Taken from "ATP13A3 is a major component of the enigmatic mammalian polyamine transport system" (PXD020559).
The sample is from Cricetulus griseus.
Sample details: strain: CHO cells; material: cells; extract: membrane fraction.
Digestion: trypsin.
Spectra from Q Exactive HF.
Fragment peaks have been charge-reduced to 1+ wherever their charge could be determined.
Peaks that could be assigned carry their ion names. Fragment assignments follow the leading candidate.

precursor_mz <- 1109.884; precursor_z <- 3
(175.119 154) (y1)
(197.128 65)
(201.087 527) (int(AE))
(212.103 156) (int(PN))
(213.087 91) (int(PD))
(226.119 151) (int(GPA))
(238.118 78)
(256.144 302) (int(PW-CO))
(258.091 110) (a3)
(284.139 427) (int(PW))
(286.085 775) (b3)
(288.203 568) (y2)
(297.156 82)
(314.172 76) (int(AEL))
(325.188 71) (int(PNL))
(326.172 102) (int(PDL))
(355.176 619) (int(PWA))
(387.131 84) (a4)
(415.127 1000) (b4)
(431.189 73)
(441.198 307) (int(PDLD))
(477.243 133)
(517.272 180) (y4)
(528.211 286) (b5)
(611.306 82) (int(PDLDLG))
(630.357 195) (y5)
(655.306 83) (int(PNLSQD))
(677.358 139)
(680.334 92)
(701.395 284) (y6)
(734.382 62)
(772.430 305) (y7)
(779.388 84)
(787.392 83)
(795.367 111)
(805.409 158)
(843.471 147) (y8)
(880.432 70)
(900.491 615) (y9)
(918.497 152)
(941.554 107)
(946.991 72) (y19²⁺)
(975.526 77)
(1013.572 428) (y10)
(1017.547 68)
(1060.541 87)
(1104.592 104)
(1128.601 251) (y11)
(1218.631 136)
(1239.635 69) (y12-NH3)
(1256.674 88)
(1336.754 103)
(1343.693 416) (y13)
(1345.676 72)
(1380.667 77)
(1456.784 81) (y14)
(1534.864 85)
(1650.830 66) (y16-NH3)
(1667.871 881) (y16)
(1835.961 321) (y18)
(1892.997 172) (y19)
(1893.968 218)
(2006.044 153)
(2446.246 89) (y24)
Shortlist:
1. C[Pyro-carbamidomethyl]AAELPWAPDLDLGPAPNLSQDLGAAALNDLR (confidence 0.70)
2. other (confidence 0.30)
Measured neutral mass: 3326.630 Da